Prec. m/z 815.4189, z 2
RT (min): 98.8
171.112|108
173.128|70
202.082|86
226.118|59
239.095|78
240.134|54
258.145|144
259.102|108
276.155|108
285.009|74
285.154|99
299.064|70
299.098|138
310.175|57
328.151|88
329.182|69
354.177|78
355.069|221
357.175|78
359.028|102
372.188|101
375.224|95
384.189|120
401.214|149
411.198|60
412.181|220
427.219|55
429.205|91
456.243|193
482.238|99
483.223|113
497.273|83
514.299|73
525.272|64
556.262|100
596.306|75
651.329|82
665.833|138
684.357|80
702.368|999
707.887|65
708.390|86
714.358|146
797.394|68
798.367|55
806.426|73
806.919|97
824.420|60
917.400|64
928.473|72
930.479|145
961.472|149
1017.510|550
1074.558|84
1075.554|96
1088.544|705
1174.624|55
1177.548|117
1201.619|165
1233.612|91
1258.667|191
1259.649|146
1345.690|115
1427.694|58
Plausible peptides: {"IGNSGLASDIPTEVEK": "99%"}
Chemical formula: C69H116N18O27
Theoretical neutral mass: 1628.8257 Da
Backbone bonds with an ion: 10 of 15
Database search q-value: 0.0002
Species: Aquifex aeolicus
Observed mass: 1628.823 Da
Cleavage: one end was not made by the enzyme
Stretches of unproven order: I1-G2, D9-I10, P11-E13, E15-K16
Peak labels:
| m/z | ion |
|---|---|
| 171.112 | b2 |
| 202.082 | internal NS |
| 258.145 | y2-H2O |
| 259.102 | internal GNS |
| 276.155 | y2 |
| 285.154 | b3 |
| 328.151 | internal PTE |
| 329.182 | internal SGLA |
| 354.177 | b4-H2O |
| 372.188 | b4 |
| 375.224 | y3 |
| 401.214 | a5 |
| 411.198 | b5-H2O |
| 412.181 | b5-NH3 |
| 427.219 | internal DIPT |
| 429.205 | b5 |
| 525.272 | b6-NH3 |
| 556.262 | internal PTEVE |
| 596.306 | b7-NH3 |
| 684.357 | y6-H2O |
| 702.368 | y6 |
| 798.367 | b9-NH3 |
| 806.426 | p-H2O++ |
| 928.473 | b10 |
| 930.479 | y8 |
| 1017.510 | y9 |
| 1088.544 | y10 |
| 1201.619 | y11 |
| 1258.667 | y12 |
| 1345.690 | y13 |

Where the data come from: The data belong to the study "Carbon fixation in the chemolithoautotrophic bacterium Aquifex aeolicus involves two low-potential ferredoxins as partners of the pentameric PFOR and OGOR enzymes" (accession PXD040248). The material is from Aquifex aeolicus. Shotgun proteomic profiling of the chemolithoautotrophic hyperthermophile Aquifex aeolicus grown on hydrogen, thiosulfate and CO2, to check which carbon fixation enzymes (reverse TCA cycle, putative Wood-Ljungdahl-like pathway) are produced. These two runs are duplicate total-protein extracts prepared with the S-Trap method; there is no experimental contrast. The sample: strain: VF5; material: cells; medium: SME mineral medium with thiosulfate under H2/CO2; time: late exponential phase; extract: total protein extract (5% SDS), S-Trap digestion. Peptides were produced with trypsin as the protease. Tandem mass spectra were obtained on Q Exactive by means of HCD fragmentation.